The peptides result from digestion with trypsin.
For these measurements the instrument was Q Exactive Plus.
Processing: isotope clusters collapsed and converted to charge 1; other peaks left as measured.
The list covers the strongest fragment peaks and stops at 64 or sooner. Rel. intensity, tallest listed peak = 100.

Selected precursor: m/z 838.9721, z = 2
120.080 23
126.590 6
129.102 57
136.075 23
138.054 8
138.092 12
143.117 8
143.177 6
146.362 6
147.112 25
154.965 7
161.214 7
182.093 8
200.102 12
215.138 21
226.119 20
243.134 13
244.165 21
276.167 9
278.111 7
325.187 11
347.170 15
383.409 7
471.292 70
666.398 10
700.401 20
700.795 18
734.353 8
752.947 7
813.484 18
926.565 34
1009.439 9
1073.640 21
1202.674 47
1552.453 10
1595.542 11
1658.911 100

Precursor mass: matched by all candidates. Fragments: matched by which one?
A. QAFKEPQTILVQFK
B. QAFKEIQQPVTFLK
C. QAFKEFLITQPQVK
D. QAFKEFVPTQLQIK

Option C: QAFKEFLITQPQVK.

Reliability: 99%
Fragment ions:
- 147.112: y1
- 471.292: y4
- 700.401: y6
- 813.484: y7
- 926.565: y8
- 1073.640: y9
- 1202.674: y10
- 200.102: b2
- 347.170: b3
- 129.102: y1-H2O
- 182.093: b2-H2O
- 734.353: b6-NH3
- 215.138: IT internal
- 226.119: QP internal
- 325.187: PQV internal
- 120.080: imm F